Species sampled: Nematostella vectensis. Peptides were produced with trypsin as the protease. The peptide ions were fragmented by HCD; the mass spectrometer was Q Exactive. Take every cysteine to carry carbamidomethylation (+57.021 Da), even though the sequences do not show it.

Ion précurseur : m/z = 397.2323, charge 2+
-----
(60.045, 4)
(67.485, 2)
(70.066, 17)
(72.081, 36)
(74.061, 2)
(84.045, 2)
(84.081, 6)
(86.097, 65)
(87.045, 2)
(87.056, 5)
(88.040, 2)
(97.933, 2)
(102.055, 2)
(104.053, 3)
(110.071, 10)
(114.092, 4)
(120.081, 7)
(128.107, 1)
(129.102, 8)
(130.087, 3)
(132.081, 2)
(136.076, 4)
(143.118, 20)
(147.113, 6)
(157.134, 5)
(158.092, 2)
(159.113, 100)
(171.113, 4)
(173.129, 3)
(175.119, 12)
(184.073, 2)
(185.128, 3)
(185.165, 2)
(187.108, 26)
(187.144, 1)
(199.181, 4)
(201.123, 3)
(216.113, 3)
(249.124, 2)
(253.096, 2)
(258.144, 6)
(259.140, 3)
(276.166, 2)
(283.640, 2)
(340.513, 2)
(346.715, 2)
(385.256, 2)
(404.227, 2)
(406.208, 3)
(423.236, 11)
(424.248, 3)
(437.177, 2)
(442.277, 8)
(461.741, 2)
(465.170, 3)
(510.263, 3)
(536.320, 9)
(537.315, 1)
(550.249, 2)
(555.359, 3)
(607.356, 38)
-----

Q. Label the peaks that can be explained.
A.
a1+	60.045
imm(V)	72.081
imm(T)	74.061
imm(L/I)	86.097
imm(F)	120.081
int VA-CO	143.118
int AL-CO	157.134
y1-NH3+	158.092
a2+	159.113
int VA	171.113
y1+	175.119
int AL	185.128
b2+	187.108
int FT	249.124
b3+	258.144
y2-NH3+	259.140
y2+	276.166
y3-NH3+	406.208
y3+	423.236
y4+	536.320
y5+	607.356

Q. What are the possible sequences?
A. SVALFTR
Posterior probability: 0.99

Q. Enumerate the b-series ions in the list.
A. b2 and b3.

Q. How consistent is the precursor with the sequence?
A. The error is +0.8 ppm relative to the theoretical m/z of 397.2320.